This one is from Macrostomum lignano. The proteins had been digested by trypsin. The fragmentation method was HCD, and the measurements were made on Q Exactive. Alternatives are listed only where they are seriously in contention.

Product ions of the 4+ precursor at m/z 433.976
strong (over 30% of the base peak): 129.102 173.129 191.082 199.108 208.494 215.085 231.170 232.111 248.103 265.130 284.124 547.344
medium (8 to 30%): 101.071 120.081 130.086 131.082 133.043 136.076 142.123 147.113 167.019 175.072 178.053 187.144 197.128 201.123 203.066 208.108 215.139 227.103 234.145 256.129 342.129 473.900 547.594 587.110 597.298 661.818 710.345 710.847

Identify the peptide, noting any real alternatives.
{"ITVPEDSTHRVTYSK": "99%"}

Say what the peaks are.
147.113 -> y1 +K | 234.145 -> y2 +S | 199.108 -> y3^2 +Y | 597.298 -> y10^2 | 661.818 -> y11^2 +E | 710.345 -> y12^2 +P | 473.900 -> y12^3 | 215.139 -> b2 +IT | 129.102 -> y1-18 | 130.086 -> y1-17 | 197.128 -> b2-18 | 187.144 -> a2 | 342.129 -> internal-PED | 136.076 -> imm Y | 710.847 -> y12^2 isotope

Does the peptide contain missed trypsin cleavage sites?
missed=1; after R10.

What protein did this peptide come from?
VWFD domain-containing protein (A0A1I8H5S9), residues 2295 to 2309; it is shared, with other genes numbering 3.